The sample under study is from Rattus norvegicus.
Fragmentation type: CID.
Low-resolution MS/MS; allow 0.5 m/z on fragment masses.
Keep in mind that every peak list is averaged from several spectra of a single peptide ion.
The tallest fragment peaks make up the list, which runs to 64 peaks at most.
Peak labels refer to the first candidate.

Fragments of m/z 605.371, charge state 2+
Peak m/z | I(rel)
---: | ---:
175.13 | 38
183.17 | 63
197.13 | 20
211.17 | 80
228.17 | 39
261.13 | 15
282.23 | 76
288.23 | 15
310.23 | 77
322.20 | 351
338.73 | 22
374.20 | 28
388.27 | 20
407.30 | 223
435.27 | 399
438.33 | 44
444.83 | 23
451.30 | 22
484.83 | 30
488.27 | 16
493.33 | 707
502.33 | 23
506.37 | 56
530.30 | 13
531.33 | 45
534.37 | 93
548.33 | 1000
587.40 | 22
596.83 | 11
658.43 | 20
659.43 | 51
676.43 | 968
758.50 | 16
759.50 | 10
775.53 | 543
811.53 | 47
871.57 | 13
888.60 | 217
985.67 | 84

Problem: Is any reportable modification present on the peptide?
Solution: Yes. On the peptide: cyclisation to pyroglutamate on Q1.

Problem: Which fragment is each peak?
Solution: y1 at 175.13 | y2 at 288.23 | y3 at 451.30 | y4 at 548.33 | y5 at 676.43 | y5^2 at 338.73 | y6 at 775.53 | y6^2 at 388.27 | y7 at 888.60 | y7^2 at 444.83 | y8 at 985.67 | y8^2 at 493.33 | b3 at 322.20 | b4 at 435.27 | b5 at 534.37 | b7 at 759.50 | y4-18 at 530.30 | y4-17 at 531.33 | y5-17 at 659.43 | y6-17 at 758.50 | y7-17 at 871.57 | a2 at 197.13 | a4 at 407.30 | a5 at 506.37

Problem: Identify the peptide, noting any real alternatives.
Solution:
1) Q[-17.0265]LPLVKPYLR, probability 0.99

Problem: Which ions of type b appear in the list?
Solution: b3, b4, b5 and b7.

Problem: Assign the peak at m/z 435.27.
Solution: m/z 435.27 is assigned as b4, that is, the first 4 residues (QLPL), charge 1+.

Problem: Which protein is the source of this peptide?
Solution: Clathrin heavy chain 1 (Cltc, P11442), residues 1444 to 1453.

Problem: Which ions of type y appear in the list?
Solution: y1, y2, y3, y4, y5, y6, y7 and y8.